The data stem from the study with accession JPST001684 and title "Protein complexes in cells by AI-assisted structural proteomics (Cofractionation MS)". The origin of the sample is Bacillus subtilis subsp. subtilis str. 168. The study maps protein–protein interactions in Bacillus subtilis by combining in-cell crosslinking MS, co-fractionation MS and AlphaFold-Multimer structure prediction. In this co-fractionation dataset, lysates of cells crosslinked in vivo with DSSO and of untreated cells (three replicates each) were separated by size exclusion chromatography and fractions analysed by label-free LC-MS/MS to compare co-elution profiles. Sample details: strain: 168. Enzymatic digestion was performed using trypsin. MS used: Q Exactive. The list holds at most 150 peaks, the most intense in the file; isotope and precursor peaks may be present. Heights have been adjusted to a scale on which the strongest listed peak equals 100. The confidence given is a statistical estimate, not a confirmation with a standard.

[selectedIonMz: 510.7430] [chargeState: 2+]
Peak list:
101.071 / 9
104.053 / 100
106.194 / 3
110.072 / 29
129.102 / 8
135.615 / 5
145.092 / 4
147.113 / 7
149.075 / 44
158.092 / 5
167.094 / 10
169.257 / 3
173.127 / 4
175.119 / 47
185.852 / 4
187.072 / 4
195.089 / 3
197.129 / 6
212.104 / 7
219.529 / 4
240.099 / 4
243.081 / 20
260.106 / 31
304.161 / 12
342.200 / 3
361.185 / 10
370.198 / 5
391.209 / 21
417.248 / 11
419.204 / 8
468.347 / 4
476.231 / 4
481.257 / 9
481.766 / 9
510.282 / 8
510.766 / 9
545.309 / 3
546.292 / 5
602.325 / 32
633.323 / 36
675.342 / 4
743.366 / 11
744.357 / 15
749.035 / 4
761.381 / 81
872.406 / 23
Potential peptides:
1) MQQSELER (confidence 0.99)
PTMs: none | Calculated monoisotopic mass: 1019.4706 Da | Backbone bonds with an ion: 6 of 7 | Order not fixed by the main ion series: M1-Q2
Fragment ions:
m/z 104.053: imm(M)
m/z 761.381: y6
m/z 175.119: y1
m/z 633.323: y5
m/z 260.106: b2
m/z 872.406: y7-NH3
m/z 243.081: b2-NH3
m/z 744.357: y6-NH3
m/z 304.161: y2
m/z 743.366: y6-H2O
m/z 417.248: y3
m/z 101.071: imm(Q)
m/z 158.092: y1-NH3
m/z 546.292: y4